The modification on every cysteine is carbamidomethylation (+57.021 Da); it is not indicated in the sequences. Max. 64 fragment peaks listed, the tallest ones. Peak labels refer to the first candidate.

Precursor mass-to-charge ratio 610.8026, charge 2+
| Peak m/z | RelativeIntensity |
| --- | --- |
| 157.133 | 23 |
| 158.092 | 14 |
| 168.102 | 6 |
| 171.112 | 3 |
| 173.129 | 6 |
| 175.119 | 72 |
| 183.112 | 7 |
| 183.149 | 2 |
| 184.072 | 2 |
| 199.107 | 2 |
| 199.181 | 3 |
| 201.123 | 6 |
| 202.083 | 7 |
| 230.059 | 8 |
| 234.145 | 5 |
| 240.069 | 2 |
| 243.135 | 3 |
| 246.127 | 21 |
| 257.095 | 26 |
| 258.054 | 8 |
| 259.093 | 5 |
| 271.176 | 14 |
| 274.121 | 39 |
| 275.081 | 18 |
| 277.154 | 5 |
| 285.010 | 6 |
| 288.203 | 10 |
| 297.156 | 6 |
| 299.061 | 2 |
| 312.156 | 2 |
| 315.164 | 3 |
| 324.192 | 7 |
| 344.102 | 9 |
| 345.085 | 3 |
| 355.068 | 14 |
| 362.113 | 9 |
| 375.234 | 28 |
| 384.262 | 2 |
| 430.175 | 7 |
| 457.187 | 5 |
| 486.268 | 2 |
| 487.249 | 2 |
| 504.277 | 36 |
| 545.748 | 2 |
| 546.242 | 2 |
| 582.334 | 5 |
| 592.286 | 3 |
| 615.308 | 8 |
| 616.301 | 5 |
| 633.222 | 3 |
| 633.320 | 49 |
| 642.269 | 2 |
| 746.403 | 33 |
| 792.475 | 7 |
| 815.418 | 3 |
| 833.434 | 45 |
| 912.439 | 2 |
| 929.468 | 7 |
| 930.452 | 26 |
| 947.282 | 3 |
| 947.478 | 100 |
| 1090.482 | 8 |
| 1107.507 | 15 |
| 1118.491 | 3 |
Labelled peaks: 158.09 is y1-NH3, 173.13 is int(SL-CO), 175.12 is y1, 183.11 is int(SL-H2O), 184.07 is int(NS-H2O), 201.12 is int(SL), 202.08 is int(NS), 243.14 is int(LE), 246.13 is a2, 259.09 is int(EE), 271.18 is y2-NH3, 274.12 is b2, 275.08 is int(CN), 288.20 is y2, 297.16 is int(NSL-H2O), 315.16 is int(NSL), 344.10 is int(CNS-H2O), 362.11 is int(CNS), 375.23 is y3, 457.19 is b4-H2O, 486.27 is y4-H2O, 487.25 is y4-NH3, 504.28 is y4, 545.75 is y9-NH3(2+), 615.31 is y5-H2O, 633.32 is y5, 746.40 is y6, 815.42 is y7-H2O, 833.43 is y7, 929.47 is y8-H2O, 930.45 is y8-NH3, 947.48 is y8, 1090.48 is y9-NH3, 1107.51 is y9
Ranking:
- LCNSLEESIR, 99%
PTMs: only the fixed ones
Monoisotopic mass: 1219.5867 Da
Precursor mass error: +3.2 ppm
Share of listed intensity explained: 79%
Backbone bonds with an ion: 9 of 9
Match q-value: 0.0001
Source protein: Regulator of nonsense transcripts 2 (Upf2, A2AT37)
Location: 987-996
Organism: Mus musculus
Order taken from the database: none

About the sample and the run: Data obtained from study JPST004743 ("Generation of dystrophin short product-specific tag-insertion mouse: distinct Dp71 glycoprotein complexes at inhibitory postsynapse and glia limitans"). The sample material stems from Mus musculus. The enzyme used for digestion was trypsin. The mass spectrometer used was Q Exactive, with HCD as the fragmentation method.